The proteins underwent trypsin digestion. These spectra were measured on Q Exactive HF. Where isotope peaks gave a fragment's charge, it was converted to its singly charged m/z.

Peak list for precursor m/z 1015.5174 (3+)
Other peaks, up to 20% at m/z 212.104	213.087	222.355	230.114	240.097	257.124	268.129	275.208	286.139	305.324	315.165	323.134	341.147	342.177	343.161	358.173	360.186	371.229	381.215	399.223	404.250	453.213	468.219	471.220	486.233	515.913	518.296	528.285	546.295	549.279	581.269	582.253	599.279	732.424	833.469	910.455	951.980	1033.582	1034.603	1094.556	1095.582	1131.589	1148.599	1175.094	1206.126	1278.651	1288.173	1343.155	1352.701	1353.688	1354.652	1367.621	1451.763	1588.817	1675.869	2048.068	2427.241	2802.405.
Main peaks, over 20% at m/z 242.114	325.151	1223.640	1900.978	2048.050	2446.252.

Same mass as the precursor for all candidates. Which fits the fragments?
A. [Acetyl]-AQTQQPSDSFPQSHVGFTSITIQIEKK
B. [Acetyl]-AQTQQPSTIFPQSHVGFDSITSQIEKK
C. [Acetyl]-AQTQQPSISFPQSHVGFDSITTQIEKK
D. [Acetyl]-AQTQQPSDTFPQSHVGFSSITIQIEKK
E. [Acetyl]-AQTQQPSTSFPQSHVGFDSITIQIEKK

B.

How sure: very high
Ions assigned:
internal QT-H2O 212.104
internal QT 230.114
b2 242.114
internal QQ 257.124
internal PST-H2O 268.129
y2 275.208
internal PST 286.139
a3 315.165
b3-H2O 325.151
b3 343.161
internal QTQ 358.173
internal IEK 371.229
internal PSTI 399.223
y3 404.250
b4-H2O 453.213
b4 471.220
internal QTQQ 486.233
internal PSTIF 546.295
internal PQSHV 549.279
b5-H2O 581.269
b5-NH3 582.253
b5 599.279
y6 732.424
y7 833.469
y9 1033.582
y20 2+ 1131.589
y10 1148.599
y21 2+ 1175.094
y22 2+ 1223.640
y11-NH3 1278.651
y24-NH3 2+ 1343.155
y12 1352.701
y13 1451.763
y14 1588.817
y15 1675.869
y17 1900.978
y18 2048.050
y22 2446.252